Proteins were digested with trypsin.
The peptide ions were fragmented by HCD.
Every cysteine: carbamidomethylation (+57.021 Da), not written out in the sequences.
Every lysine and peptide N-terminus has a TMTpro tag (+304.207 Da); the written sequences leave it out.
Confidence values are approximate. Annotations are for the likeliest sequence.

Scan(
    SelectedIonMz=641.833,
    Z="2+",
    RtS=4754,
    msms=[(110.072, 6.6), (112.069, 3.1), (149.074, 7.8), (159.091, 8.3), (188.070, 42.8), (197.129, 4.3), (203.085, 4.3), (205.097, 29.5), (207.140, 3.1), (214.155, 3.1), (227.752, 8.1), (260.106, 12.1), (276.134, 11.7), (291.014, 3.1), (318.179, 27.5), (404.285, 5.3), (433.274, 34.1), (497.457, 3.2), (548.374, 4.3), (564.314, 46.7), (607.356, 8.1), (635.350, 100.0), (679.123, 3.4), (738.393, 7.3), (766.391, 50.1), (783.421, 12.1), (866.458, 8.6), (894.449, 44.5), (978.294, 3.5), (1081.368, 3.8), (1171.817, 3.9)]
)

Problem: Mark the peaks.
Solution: 205.097 [y1]; 276.134 [y2]; 433.274 [b1]; 564.314 [b2]; 635.350 [b3]; 766.391 [b4]; 894.449 [b5]; 607.356 [a3]; 738.393 [a4]; 866.458 [a5]; 203.085 [MA internal]; 260.106 [MQ internal]; 159.091 [Imm-W]

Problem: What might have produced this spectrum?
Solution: QMAMQIAW
Conf.: confident